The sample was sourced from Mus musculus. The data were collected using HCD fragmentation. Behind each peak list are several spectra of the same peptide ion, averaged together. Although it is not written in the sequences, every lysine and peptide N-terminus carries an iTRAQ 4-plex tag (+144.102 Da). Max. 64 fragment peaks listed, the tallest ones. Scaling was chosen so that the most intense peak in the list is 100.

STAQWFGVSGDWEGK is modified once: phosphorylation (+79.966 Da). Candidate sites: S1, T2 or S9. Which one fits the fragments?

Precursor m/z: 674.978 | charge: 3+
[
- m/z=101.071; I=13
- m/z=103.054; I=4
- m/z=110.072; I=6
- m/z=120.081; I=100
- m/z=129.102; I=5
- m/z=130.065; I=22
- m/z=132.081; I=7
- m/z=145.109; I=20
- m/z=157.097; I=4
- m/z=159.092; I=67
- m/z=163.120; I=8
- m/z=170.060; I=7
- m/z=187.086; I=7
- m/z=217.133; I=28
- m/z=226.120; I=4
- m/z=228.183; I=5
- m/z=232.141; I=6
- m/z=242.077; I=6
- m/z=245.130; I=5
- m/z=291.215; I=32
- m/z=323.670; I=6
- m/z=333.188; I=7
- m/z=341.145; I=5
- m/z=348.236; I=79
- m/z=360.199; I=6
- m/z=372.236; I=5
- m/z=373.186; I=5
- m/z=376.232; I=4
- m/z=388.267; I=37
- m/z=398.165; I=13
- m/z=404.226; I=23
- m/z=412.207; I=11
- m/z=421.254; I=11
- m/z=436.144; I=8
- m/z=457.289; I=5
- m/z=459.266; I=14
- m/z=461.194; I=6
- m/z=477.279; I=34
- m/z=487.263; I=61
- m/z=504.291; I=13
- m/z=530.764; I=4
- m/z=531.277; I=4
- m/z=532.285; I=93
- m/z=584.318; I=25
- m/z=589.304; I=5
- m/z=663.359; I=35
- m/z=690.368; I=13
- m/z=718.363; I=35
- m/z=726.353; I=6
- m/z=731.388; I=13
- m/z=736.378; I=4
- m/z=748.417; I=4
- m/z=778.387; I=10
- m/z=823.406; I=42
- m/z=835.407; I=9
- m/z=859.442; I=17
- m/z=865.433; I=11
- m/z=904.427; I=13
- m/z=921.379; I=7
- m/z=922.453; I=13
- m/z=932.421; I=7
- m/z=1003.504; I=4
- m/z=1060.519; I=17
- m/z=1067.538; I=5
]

The ions b3+ at 404.226, b4+ at 532.285 and b5+ at 718.363 fit S9 and not T2. Supporting ion data: b3+ at 404.226, b4+ at 532.285 and b5+ at 718.363. Fit: S9, not S1. The location is S9: STAQWFGVS[Phospho]GDWEGK.

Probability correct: 99%
Matched peaks: 101.071 [imm. Q]; 120.081 [imm. F]; 129.102 [int GV-CO]; 145.109 [cleaved tag]; 157.097 [int GV]; 159.092 [imm. W]; 232.141 [b1+]; 291.215 [y1+]; 323.670 [y4-NH3++]; 333.188 [b2+]; 348.236 [y2+]; 376.232 [a3+]; 404.226 [b3+]; 459.266 [y3-H2O+]; 477.279 [y3+]; 504.291 [a4+]; 530.764 [y9-H3PO4++]; 532.285 [b4+]; 663.359 [y4+]; 690.368 [a5+]; 718.363 [b5+]; 778.387 [y5+]; 835.407 [y6+]; 865.433 [b6+]; 922.453 [b7+]; 1003.504 [b8-H2O+]; 1060.519 [y9-H3PO4+]